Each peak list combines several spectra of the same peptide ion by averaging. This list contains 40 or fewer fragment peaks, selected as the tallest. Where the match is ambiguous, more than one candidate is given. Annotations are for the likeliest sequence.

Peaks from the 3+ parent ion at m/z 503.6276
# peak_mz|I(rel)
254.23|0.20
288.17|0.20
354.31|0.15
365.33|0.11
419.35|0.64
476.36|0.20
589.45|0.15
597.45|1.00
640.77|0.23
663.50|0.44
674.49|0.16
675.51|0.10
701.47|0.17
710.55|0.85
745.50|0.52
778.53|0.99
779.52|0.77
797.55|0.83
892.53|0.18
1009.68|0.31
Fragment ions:
  597.45 y6
  710.55 y7
  1009.68 y10
  640.77 y13(2+)
Proposed peptide: LDATVDAILAGKPPK (90%)
Mods: none
Molecular formula: C68H117N17O21
Monoisotopic mass: 1507.8610 Da
Explained intensity: 29%
Cleavages seen: 4 of 14
Stretches of unproven order: L1-D2, A3-V5, D6-I8, A10-K15

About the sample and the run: This sample is of Zea mays origin. Fragmentation used: HCD. Fragments were measured at unit resolution, so match them within 0.5 m/z.